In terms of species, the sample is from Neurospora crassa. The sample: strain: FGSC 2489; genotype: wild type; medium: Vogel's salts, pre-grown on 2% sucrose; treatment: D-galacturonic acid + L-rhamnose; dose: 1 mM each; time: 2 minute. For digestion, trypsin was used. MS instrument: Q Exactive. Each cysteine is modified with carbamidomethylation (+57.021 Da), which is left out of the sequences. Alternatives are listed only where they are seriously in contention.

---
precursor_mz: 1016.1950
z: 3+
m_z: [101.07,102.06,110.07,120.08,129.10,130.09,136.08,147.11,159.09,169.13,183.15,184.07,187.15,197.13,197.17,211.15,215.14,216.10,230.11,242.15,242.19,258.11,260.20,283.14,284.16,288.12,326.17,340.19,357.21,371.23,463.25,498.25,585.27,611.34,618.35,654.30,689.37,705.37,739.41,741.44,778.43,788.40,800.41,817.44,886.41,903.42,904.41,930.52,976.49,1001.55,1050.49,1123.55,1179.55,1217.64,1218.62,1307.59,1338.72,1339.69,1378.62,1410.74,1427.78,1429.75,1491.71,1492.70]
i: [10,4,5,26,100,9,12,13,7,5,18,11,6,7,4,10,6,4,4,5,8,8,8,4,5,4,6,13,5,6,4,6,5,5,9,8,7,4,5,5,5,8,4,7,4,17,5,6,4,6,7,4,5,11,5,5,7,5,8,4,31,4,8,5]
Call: KLDMNSVDFQEAIKPISEAIQATQEIK (confidence 0.99)
PTMs: none; Calculated mass: 3045.5693 Da; Matched intensity: 74%; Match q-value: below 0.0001; Protein: Adenylyl cyclase-associated protein (NCU08008, Q7SAN3); Residues: 121-147; Taxon: Neurospora crassa; Observed mass: 3045.563 Da
Annotation:
147.11 y1
260.20 y2
618.35 y5
689.37 y6
817.44 y7
930.52 y8
1001.55 y9
1217.64 y11
1427.78 y13
778.43 y14++
242.19 b2
357.21 b3
788.40 b7
903.42 b8
1050.49 b9
1307.59 b11
654.30 b11++
1378.62 b12
1491.71 b13
129.10 y1-H2O
130.09 y1-NH3
371.23 y3-H2O
800.41 y7-NH3
1410.74 y13-NH3
340.19 b3-NH3
585.27 b5-NH3
886.41 b8-NH3
183.15 internal PI-CO
211.15 internal PI
230.11 internal TQ
242.15 internal IQ
258.11 internal QE
288.12 internal SEA
498.25 internal PISEA
611.34 internal PISEAI
101.07 Q immonium
102.06 E immonium
120.08 F immonium